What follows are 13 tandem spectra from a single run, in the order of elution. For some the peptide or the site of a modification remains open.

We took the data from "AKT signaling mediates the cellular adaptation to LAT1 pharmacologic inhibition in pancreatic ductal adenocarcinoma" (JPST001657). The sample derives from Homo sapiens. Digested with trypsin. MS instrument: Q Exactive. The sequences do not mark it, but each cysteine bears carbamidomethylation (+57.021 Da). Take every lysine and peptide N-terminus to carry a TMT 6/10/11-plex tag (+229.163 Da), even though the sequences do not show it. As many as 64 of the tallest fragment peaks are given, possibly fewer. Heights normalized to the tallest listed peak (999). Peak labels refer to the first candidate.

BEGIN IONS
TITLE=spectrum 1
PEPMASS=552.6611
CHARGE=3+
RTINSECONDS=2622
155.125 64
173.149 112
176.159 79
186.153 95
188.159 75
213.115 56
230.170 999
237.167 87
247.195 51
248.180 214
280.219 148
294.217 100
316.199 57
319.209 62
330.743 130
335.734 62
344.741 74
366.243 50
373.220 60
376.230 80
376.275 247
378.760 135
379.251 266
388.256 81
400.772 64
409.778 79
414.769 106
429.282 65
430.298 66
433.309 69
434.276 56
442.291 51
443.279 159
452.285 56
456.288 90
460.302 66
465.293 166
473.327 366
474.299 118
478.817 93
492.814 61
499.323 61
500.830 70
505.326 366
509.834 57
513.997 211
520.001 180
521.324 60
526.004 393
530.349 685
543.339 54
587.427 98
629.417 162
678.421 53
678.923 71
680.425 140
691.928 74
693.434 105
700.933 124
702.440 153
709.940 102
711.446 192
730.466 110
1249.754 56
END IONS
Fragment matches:
  376.275 y1+ +K
  473.327 y2+ +P
  237.167 y2++
  530.349 y3+ +G
  629.417 y4+ +V
  730.466 y5+ +T
  587.427 b1+ +K
  294.217 b1++
  344.741 b2++ +T
  335.734 b2-H2O++
  379.251 b3-H3PO4++
  414.769 b4-H3PO4++
  465.293 b5-H3PO4++
  543.339 b7-H3PO4++
  520.001 p-H3PO4+++
  230.170 intact tag
Matches:
* KTS[Phospho]ATVGPK	0.65
* KT[Phospho]SATVGPK	0.35
Localization is not certain.
Source protein: Histone H2AX (H2AX, P16104); Taxon: Homo sapiens; Precursor neutral mass: 1654.961 Da

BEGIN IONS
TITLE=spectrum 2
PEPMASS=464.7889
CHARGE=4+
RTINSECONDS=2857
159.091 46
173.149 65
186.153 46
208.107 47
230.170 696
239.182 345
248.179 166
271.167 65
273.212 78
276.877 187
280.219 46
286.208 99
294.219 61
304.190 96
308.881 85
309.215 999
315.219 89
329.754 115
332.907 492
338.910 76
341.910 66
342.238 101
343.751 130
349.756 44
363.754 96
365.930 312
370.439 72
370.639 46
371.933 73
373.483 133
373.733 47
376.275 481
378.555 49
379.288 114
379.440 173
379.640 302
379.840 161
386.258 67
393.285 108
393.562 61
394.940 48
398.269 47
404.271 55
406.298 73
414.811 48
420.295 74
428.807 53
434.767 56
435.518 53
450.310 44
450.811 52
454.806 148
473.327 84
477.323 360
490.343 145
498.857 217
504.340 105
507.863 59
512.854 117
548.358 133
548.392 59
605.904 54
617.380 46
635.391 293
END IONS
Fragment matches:
  376.275 y1+ +K
  477.323 y2+ +T
  548.358 y3+ +A
  635.391 y4+ +S
  428.807 b3++ +RKI
  286.208 b3+++
  617.380 y4-H2O+
  363.754 b2-NH3++
  420.295 b3-NH3++
  512.854 b5-H3PO4++
  605.904 b7-H3PO4++
  230.170 intact tag
Matches:
* RKIS[Phospho]VVSATK	0.98
Source protein: Apoptotic chromatin condensation inducer in the nucleus (ACIN1, Q9UKV3); Taxon: Homo sapiens; Precursor neutral mass: 1855.126 Da

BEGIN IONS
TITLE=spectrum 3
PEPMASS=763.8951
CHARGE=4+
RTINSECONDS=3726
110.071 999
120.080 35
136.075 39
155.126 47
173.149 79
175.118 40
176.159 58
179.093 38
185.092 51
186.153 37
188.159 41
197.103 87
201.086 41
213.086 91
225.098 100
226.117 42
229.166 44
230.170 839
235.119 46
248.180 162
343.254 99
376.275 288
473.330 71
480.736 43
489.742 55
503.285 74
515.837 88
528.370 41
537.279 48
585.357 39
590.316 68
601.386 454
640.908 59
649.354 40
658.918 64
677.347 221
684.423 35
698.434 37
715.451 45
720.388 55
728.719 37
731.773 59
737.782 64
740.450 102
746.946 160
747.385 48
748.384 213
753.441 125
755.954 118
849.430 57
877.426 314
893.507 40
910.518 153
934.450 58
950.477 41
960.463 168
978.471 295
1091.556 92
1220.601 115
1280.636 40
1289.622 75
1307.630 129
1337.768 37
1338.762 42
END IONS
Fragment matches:
  376.275 y1+ +K
  601.386 y3+ +PQ
  343.254 b1+ +L
  503.285 b2+ +C
  590.316 b3+ +S
  677.347 b4+ +S
  748.384 b5+ +A
  877.426 b6+ +E
  978.471 b7+ +T
  1091.556 b8+ +L
  1220.601 b9+ +E
  1307.630 b10+ +S
  728.719 b16+++
  684.423 y4-H3PO4+
  755.954 y10-H3PO4++
  960.463 b7-H2O+
  1289.622 b10-H2O+
  649.354 a4+
  720.388 a5+
  849.430 a6+
  950.477 a7+
  185.092 internal PD-CO
  197.103 internal SH-CO
  201.086 internal AE
  213.086 internal PD
  225.098 internal SH
  226.117 internal PQ
  235.119 internal HP
  528.370 internal IGK
  740.450 internal PDIGK
  110.071 immonium H
  230.170 intact tag
Matches:
* LCSSAETLESHPDIGKST[Phospho]PQK	0.80
* LCSSAETLESHPDIGKS[Phospho]TPQK	0.15
Localization is not certain.
Source protein: Histone-lysine N-methyltransferase NSD2 (NSD2, O96028); Taxon: Homo sapiens; Precursor neutral mass: 3051.551 Da

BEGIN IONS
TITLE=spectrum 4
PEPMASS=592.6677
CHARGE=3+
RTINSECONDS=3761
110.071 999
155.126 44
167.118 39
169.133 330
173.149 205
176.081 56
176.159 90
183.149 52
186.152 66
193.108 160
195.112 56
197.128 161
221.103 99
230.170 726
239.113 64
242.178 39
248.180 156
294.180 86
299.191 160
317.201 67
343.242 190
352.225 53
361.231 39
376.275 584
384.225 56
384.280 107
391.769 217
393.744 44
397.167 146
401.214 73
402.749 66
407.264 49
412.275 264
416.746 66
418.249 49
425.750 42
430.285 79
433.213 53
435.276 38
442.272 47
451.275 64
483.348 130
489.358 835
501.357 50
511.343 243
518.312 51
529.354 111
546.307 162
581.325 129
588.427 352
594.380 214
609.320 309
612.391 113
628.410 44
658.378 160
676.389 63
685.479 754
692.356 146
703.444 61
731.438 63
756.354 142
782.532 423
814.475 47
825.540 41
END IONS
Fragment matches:
  376.275 y1+ +K
  489.358 y2+ +L
  588.427 y3+ +V
  685.479 y4+ +P
  343.242 y4++
  782.532 y5+ +P
  391.769 y5++
  397.167 b1+ +S[Phospho]
  609.320 b3+ +LV
  756.354 b4+ +M[Oxidation]
  412.275 b2-H3PO4+
  511.343 b3-H3PO4+
  658.378 b4-H3PO4+
  692.356 b4-CH4SO+
  581.325 a3+
  167.118 internal PP-CO
  169.133 internal PV-CO
  195.112 internal PP
  197.128 internal PV
  221.103 internal HT-H2O
  239.113 internal HT
  294.180 internal PPV
  407.264 internal PPVL
  110.071 immonium H
  230.170 intact tag
Matches:
* S[Phospho]LVM[Oxidation]HTPPVLK	0.99
Source protein: Proliferation marker protein Ki-67 (MKI67, P46013); Taxon: Homo sapiens; Precursor neutral mass: 1774.981 Da

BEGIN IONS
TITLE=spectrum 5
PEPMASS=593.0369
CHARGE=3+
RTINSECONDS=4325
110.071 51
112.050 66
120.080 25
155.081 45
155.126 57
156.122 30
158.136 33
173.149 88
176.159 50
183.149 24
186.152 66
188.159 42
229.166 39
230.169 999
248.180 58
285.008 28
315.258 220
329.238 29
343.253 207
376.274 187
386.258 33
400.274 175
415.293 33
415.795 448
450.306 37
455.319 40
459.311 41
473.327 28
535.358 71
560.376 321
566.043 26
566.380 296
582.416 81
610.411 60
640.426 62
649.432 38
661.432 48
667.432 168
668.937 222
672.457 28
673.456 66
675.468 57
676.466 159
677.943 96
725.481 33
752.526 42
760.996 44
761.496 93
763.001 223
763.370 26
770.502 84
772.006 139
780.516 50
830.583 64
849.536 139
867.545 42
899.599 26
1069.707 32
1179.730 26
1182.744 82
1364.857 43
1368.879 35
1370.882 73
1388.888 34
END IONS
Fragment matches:
  376.274 y1+ +K
  830.583 y3+ +PK
  415.795 y3++
  343.253 b1+ +I
  400.274 b2+ +G
  610.411 b4+ +PL
  667.432 b5+ +G
  780.516 b6+ +L
  899.599 y4-H3PO4+
  450.306 y4-H3PO4++
  1069.707 y6-H3PO4+
  535.358 y6-H3PO4++
  640.426 y8-H3PO4++
  668.937 y9-H3PO4++
  849.536 b7-H3PO4+
  315.258 a1+
  582.416 a4+
  560.376 p-H3PO4+++
  155.081 internal GP
  455.319 internal PK
  230.169 intact tag
Matches:
* IGPLGLS[Phospho]PKK	0.99
Source protein: Large ribosomal subunit protein uL11 (RPL12, P30050); Taxon: Homo sapiens; Precursor neutral mass: 1776.089 Da

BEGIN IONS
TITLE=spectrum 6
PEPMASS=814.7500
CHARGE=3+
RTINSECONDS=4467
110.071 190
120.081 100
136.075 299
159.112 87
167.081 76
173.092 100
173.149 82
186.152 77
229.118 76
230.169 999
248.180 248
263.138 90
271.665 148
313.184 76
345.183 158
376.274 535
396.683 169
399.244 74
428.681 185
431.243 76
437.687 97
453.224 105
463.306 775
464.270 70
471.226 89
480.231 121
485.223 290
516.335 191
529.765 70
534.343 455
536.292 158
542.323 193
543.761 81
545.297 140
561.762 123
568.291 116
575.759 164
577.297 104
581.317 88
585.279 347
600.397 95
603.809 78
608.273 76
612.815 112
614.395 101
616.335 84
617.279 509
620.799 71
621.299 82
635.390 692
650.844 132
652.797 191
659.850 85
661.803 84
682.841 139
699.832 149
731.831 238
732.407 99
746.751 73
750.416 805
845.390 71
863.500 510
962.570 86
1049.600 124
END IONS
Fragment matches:
  376.274 y1+ +K
  463.306 y2+ +S
  534.343 y3+ +A
  635.390 y4+ +T
  750.416 y5+ +D
  863.500 y6+ +I
  962.570 y7+ +V
  1049.600 y8+ +S
  437.687 b5++
  575.759 b7++ +LY
  661.803 b9++ +TA
  516.335 y3-H2O+
  732.407 y5-H2O+
  542.323 b3-H3PO4+
  271.665 b3-H3PO4++
  345.183 b4-H3PO4++
  428.681 b5-H2O++
  485.223 b6-H2O++
  577.297 b8-H3PO4++
  617.279 b8-H2O++
  612.815 b9-H3PO4++
  652.797 b9-H2O++
  731.831 b11-H2O++
  173.092 internal TA
  229.118 internal ID
  136.075 immonium Y
  230.169 intact tag
Matches:
* RSS[Phospho]M[Oxidation]SLYTAASVIDTASK	0.65
* RS[Phospho]SM[Oxidation]SLYTAASVIDTASK	0.30
Localization is not certain.
Source protein: Rho guanine nucleotide exchange factor 17 (ARHGEF17, Q96PE2); Taxon: Homo sapiens; Precursor neutral mass: 2441.228 Da

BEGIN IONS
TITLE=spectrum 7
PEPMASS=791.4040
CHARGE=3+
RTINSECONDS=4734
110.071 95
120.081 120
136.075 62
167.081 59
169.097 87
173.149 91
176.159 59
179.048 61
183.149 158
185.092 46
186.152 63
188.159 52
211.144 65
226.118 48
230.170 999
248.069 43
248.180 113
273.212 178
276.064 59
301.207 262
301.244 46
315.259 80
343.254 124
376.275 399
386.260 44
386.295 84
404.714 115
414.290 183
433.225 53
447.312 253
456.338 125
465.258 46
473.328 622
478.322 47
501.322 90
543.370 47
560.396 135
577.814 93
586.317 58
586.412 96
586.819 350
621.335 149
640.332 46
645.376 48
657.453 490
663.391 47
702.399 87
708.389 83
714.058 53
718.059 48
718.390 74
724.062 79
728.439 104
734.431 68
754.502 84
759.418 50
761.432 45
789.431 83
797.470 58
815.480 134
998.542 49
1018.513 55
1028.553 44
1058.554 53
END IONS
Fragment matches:
  376.275 y1+ +K
  447.312 y2+ +A
  560.396 y3+ +L
  657.453 y4+ +P
  343.254 b1+ +I
  456.338 b2+ +I
  543.370 b3+ +S
  815.480 b6+ +NAS
  797.470 b6-H2O+
  1058.554 b8-H3PO4+
  315.259 a1+
  230.170 intact tag
Matches:
* IISNASCT[Phospho]TNCLAPLAK	0.60
* IISNASCTT[Phospho]NCLAPLAK	0.25
* other	0.15
Localization is not certain.
Source protein: Glyceraldehyde-3-phosphate dehydrogenase (GAPDH, P04406); Taxon: Homo sapiens; Precursor neutral mass: 2371.190 Da

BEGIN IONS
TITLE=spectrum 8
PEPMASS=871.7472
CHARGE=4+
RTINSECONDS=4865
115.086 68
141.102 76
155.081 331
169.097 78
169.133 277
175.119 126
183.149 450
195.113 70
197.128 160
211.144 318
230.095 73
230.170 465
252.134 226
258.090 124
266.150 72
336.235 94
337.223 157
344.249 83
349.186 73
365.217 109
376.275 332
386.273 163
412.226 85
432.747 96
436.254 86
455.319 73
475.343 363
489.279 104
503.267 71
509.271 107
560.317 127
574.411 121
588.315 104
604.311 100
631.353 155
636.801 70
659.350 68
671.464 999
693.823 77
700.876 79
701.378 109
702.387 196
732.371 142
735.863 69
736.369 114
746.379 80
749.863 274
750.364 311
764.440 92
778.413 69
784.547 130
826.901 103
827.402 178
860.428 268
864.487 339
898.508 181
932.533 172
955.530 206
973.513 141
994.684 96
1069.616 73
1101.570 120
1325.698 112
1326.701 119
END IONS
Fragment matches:
  376.275 y1+ +K
  475.343 y2+ +V
  574.411 y3+ +V
  671.464 y4+ +P
  336.235 y4++
  784.547 y5+ +L
  994.684 y7+ +PI
  503.267 b3+ +EGS
  604.311 b4+ +T
  732.371 b5+ +Q
  860.428 b6+ +Q
  973.513 b7+ +L
  1101.570 b8+ +Q
  230.170 intact tag
Matches:
* EGSTQQLQTTS[Phospho]PKPLVQQPILPVVK	0.75
* EGSTQQLQTT[Phospho]SPKPLVQQPILPVVK	0.15
* EGSTQQLQT[Phospho]TSPKPLVQQPILPVVK	0.10
Localization is not certain.
Source protein: Isoform 3 of RNA-binding protein 26 (RBM26, Q5T8P6-3); Taxon: Homo sapiens; Precursor neutral mass: 3482.960 Da

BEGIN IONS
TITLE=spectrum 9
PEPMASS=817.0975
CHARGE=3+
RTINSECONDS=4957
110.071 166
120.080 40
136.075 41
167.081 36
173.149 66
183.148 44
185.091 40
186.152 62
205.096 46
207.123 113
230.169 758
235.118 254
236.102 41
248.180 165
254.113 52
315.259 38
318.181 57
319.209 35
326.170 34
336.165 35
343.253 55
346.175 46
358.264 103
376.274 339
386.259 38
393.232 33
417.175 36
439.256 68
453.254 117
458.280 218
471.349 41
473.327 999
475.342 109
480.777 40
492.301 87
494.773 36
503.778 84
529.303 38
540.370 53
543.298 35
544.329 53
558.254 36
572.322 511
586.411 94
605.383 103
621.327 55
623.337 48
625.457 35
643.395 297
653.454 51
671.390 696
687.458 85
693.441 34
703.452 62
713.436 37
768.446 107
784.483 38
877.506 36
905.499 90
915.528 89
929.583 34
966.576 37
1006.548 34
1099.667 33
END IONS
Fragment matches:
  376.274 y1+ +K
  473.327 y2+ +P
  586.411 y3+ +L
  687.458 y4+ +T
  929.583 y6+ +IE
  343.253 b1+ +L
  458.280 b2+ +D
  572.322 b3+ +N
  671.390 b4+ +V
  768.446 b5+ +P
  905.499 b6+ +H
  453.254 b6++
  1006.548 b7+ +T
  503.778 b7++
  358.264 y1-H2O+
  494.773 b7-H2O++
  543.298 b8-H2O++
  315.259 a1+
  544.329 a3+
  643.395 a4+
  877.506 a6+
  167.081 internal PS-H2O
  185.091 internal PS
  207.123 internal PH-CO
  235.118 internal PH
  336.165 internal PHT
  110.071 immonium H
  136.075 immonium Y
  230.169 intact tag
Matches:
* LDNVPHTPSSY[Phospho]IETLPK	0.40
* LDNVPHT[Phospho]PSSYIETLPK	0.40
* LDNVPHTPSS[Phospho]YIETLPK	0.10
* LDNVPHTPS[Phospho]SYIETLPK	0.10
Localization is not certain.
Source protein: Nucleosome assembly protein 1-like 4 (NAP1L4, Q99733); Taxon: Homo sapiens; Precursor neutral mass: 2448.271 Da

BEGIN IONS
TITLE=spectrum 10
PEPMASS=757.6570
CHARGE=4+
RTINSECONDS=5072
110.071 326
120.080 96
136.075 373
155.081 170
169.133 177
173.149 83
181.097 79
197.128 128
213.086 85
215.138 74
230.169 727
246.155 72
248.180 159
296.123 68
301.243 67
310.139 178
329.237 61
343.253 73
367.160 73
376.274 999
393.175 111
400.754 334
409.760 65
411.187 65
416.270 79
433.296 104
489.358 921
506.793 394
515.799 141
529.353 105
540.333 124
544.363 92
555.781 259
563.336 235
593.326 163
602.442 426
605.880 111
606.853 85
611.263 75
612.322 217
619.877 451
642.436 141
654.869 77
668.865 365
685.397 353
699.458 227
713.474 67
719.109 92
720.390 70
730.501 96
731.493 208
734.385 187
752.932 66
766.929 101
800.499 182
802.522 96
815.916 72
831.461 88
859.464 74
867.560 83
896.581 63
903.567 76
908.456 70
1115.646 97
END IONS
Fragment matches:
  376.274 y1+ +K
  489.358 y2+ +I
  602.442 y3+ +I
  802.522 y5+ +AE
  903.567 y6+ +T
  1115.646 y8+ +PD
  606.853 y9++ +P
  555.781 b6++
  612.322 b7++ +L
  668.865 b8++ +L
  734.385 b9++ +M
  815.916 b10++ +Y
  908.456 b12++ +QG
  713.474 b3-H2O+
  800.499 b4-H3PO4+
  400.754 b4-H3PO4++
  506.793 b6-H3PO4++
  563.336 b7-H3PO4++
  619.877 b8-H3PO4++
  685.397 b9-H3PO4++
  766.929 b10-H3PO4++
  859.464 b12-H3PO4++
  155.081 internal GP
  213.086 internal PD
  310.139 internal PPD
  367.160 internal GPPD
  411.187 internal PPDT
  611.263 internal PPDTAE
  136.075 immonium Y
  230.169 intact tag
Matches:
* GSKS[Phospho]PDLLMYQGPPDTAEIIK	0.95
Source protein: Alpha-ketoglutarate dehydrogenase component 4 (KGD4, P82909); Taxon: Homo sapiens; Precursor neutral mass: 3026.599 Da

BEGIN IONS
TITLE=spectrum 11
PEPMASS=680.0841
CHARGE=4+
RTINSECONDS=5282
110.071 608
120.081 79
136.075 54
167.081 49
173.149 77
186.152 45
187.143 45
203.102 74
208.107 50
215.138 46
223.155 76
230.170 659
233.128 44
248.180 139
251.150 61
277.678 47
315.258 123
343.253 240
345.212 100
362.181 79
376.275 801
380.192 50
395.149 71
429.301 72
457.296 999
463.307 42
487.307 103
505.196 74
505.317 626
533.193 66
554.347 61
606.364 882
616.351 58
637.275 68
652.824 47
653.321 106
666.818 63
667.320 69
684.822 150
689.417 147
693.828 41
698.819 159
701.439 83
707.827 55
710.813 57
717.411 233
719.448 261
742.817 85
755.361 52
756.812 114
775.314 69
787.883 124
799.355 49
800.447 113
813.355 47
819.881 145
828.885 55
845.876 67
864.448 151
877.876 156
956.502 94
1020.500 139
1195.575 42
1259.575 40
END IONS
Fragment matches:
  376.275 y1+ +K
  505.317 y2+ +E
  606.364 y3+ +T
  719.448 y4+ +L
  343.253 b1+ +I
  457.296 b2+ +N
  554.347 b3+ +P
  717.411 b4+ +Y
  864.448 b5+ +M[Oxidation]
  756.812 b10++
  813.355 b11++ +I
  877.876 b12++ +E
  487.307 y2-H2O+
  701.439 y4-H2O+
  800.447 b5-CH4SO+
  1020.500 b7-H3PO4+
  707.827 b10-H3PO4++
  828.885 b12-H3PO4++
  315.258 a1+
  429.301 a2+
  689.417 a4+
  187.143 internal LT-CO
  215.138 internal LT
  223.155 internal HI-CO
  251.150 internal HI
  362.181 internal HIE-H2O
  380.192 internal HIE
  395.149 internal PCH
  637.275 internal PCHIE
  110.071 immonium H
  136.075 immonium Y
  230.170 intact tag
Matches:
* INPYM[Oxidation]SS[Phospho]PCHIEMILTEK	0.80
* INPYM[Oxidation]S[Phospho]SPCHIEMILTEK	0.15
Localization is not certain.
Source protein: Large ribosomal subunit protein uL22 (RPL17, P18621); Taxon: Homo sapiens; Precursor neutral mass: 2716.307 Da

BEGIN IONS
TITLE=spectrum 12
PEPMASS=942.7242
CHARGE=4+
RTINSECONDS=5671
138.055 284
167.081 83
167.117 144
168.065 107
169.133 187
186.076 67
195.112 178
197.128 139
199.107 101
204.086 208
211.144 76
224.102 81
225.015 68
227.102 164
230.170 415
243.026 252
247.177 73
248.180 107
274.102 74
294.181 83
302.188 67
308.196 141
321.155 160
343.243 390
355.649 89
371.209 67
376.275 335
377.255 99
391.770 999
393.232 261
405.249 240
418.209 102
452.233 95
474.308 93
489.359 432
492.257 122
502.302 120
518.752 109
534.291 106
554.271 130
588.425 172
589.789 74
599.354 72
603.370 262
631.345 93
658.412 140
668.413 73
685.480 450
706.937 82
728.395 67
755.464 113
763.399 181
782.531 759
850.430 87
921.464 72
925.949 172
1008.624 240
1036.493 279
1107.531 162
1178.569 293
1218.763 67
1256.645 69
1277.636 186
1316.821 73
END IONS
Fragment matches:
  376.275 y1+ +K
  489.359 y2+ +L
  588.425 y3+ +V
  685.480 y4+ +P
  343.243 y4++
  782.531 y5+ +P
  391.770 y5++
  1008.624 y7+ +PE
  1218.763 y9+ +PL
  658.412 y10++ +P
  706.937 y11++ +P
  755.464 y12++ +P
  393.232 b1+ +Y
  603.370 b3+ +PL
  763.399 b4+ +C
  850.430 b5+ +S
  921.464 b6+ +A
  1036.493 b7+ +D
  1107.531 b8+ +A
  1178.569 b9+ +A
  1277.636 b10+ +V
  167.117 internal PP-CO
  169.133 internal PV-CO
  195.112 internal PP
  197.128 internal PV
  199.107 internal PE-CO
  211.144 internal PL
  227.102 internal PE
  274.102 internal SAD
  294.181 internal PPV
  308.196 internal PPL
  405.249 internal PPPL
  502.302 internal PPPPL
  534.291 internal PPLPE
  599.354 internal PPPPPL
  631.345 internal PPPLPE
  230.170 intact tag
Matches:
* YPLCSADAAVSTT[Phospho]PPGS[Phospho]PPPPPPLPEPPVLK	0.55
* YPLCSADAAVST[Phospho]TPPGS[Phospho]PPPPPPLPEPPVLK	0.10
* YPLCSADAAVS[Phospho]TTPPGS[Phospho]PPPPPPLPEPPVLK	0.10
* YPLCSADAAVST[Phospho]T[Phospho]PPGSPPPPPPLPEPPVLK	0.10
Localization is not certain.
Source protein: Death-inducer obliterator 1 (DIDO1, Q9BTC0); Taxon: Homo sapiens; Precursor neutral mass: 3766.868 Da

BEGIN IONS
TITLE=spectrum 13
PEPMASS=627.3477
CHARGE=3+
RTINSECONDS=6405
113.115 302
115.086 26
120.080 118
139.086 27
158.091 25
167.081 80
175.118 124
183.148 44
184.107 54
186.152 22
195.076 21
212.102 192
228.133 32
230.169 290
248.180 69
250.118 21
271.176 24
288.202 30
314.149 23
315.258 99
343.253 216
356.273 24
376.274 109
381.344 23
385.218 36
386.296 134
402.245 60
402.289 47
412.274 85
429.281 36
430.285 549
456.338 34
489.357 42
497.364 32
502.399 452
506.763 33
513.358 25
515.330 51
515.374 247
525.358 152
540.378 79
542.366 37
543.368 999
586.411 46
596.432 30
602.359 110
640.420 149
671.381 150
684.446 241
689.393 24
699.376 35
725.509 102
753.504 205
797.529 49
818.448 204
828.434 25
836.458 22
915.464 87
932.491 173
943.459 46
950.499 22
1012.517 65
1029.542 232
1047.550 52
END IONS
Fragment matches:
  175.118 y1+ +R
  288.202 y2+ +L
  402.245 y3+ +N
  515.330 y4+ +L
  602.359 y5+ +S
  343.253 b1+ +I
  430.285 b2+ +S
  543.368 b3+ +L
  640.420 b4+ +P
  753.504 b5+ +L
  158.091 y1-NH3+
  271.176 y2-NH3+
  385.218 y3-NH3+
  671.381 y6-H3PO4+
  818.448 y7-H3PO4+
  932.491 y8-H3PO4+
  1029.542 y9-H3PO4+
  412.274 b2-H2O+
  525.358 b3-H2O+
  315.258 a1+
  402.289 a2+
  515.374 a3+
  725.509 a5+
  184.107 internal PN-CO
  212.102 internal PN
  228.133 internal LN
  120.080 immonium F
  230.169 intact tag
Matches:
* ISLPLPNFS[Phospho]SLNLR	0.95
Source protein: Vimentin (VIM, P08670); Taxon: Homo sapiens; Precursor neutral mass: 1879.021 Da